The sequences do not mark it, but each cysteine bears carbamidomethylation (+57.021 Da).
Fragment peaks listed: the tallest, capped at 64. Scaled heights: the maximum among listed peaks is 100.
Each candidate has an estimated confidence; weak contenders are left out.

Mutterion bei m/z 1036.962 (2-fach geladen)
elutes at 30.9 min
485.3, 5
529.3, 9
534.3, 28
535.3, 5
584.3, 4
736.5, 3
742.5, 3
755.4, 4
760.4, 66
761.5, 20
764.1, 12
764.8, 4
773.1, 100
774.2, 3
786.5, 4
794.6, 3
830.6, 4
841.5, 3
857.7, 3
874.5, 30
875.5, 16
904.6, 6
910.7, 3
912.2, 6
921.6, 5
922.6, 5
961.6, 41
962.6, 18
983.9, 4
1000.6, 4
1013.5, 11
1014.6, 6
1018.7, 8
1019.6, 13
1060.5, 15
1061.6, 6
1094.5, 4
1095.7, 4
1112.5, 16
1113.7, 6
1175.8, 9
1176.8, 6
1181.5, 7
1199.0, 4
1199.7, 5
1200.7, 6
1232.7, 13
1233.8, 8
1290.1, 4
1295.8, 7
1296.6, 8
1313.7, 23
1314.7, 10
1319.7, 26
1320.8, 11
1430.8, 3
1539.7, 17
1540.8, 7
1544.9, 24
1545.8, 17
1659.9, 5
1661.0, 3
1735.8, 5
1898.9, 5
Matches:
1. YSYDPQSGDVSNPEPVYR [99%]
Modified residues: none
Molecular formula: C91H129N23O33
Intensity explained: 88%
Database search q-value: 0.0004
Source protein: Putative sugar lactone lactonase YvrE (yvrE, O34940)
Protein positions: 170-187
Neutral mass: 2071.909 Da
Order not shown by the fragments: Y1-S2, P5-Q6, P13-E14, P15-V16
Interpreted peaks: 534.3 is y4; 760.4 is y6 +PE; 874.5 is y7 +N; 961.6 is y8 +S; 1060.5 is y9 +V; 1175.8 is y10 +D; 1232.7 is y11 +G; 1319.7 is y12 +S; 1544.9 is y14 +PQ; 773.1 is y14++; 1659.9 is y15 +D; 830.6 is y15++; 912.2 is y16++ +Y; 529.3 is b4; 841.5 is b7 +PQS; 1013.5 is b9 +GD; 1112.5 is b10 +V; 1199.7 is b11 +S; 1313.7 is b12 +N; 1539.7 is b14 +PE; 1735.8 is b16 +PV; 1898.9 is b17 +Y; 742.5 is y6-H2O; 1430.8 is y13-NH3; 764.1 is y14-H2O++; 736.5 is b6-H2O; 1094.5 is b10-H2O; 1095.7 is b10-NH3; 1181.5 is b11-H2O; 1295.8 is b12-H2O; 1296.6 is b12-NH3; 535.3 is y4 isotope; 761.5 is y6 isotope; 875.5 is y7 isotope; 962.6 is y8 isotope; 1014.6 is b9 isotope; 1061.6 is y9 isotope; 1113.7 is b10 isotope; 1176.8 is y10 isotope; 1233.8 is y11 isotope; 1314.7 is b12 isotope; 1320.8 is y12 isotope; 1540.8 is b14 isotope; 1545.8 is y14 isotope; 1661.0 is y15 isotope

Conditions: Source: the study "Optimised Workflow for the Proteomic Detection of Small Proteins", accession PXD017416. Sample species: Bacillus subtilis subsp. subtilis str. 168. Experimental condition: strain: 168 trp+; material: cells (intracellular proteins); extract: Arg-C digest; method: LTQ Orbitrap Elite, CID. These are CID spectra. The fragment scans are low resolution (about ±0.5 m/z).